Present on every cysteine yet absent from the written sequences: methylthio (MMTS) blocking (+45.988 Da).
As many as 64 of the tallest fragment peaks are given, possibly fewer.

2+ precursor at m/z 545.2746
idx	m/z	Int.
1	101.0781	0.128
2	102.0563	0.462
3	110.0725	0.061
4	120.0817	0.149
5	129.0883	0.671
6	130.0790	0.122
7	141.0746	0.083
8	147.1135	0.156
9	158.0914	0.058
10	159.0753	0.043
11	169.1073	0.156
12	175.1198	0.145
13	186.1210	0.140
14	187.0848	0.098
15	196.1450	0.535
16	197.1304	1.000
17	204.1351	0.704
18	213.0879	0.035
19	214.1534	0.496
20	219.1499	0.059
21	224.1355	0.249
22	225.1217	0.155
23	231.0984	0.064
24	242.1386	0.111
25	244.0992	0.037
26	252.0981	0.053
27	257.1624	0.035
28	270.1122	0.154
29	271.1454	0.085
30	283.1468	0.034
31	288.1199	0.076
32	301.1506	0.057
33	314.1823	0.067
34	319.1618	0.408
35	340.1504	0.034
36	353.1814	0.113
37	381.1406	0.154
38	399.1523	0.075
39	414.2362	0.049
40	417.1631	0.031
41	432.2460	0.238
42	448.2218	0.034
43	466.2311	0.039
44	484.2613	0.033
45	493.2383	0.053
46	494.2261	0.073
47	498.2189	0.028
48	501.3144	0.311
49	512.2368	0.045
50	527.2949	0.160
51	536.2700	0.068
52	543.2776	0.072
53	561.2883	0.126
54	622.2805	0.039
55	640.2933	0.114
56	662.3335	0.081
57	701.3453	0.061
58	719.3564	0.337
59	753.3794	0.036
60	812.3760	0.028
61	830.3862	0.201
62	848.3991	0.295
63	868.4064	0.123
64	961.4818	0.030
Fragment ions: 147.1135: y1, 204.1351: y2, 319.1618: y3, 432.2460: y4, 561.2883: y5, 662.3335: y6, 719.3564: y7, 848.3991: y8, 961.4818: y9, 301.1506: y3-18, 414.2362: y4-18, 543.2776: y5-18, 701.3453: y7-18, 830.3862: y8-18, 225.1217: b2-17, 353.1814: b3-18, 512.2368: b5-17, 640.2933: b6-18, 753.3794: b7-18, 868.4064: b8-18, 214.1534: a2, 536.2700: precursor-18^2, 159.0753: int(GT), 213.0879: int(TE-18), 231.0984: int(TE), 288.1199: int(EGT), 417.1631: int(EGTE), 102.0563: E immonium
Plausible peptides:
1. QIEGTELDGK, 99%
Formula: C45H76N12O19
Theoretical neutral mass: 1088.5350 Da
Matched intensity: 47%
Bond coverage: 9 of 9
Protein match: Superoxide dismutase (LOC102577566, M1CMY9)
Taxon: Solanum tuberosum

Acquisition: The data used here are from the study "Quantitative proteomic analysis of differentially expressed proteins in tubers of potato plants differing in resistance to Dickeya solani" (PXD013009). The sample was prepared from Solanum tuberosum. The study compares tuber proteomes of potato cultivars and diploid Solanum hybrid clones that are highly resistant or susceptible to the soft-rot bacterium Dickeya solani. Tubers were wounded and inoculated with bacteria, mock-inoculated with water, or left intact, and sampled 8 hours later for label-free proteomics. Experimental condition: material: tuber tissue. Enzyme: trypsin. The spectra were recorded on Q Exactive.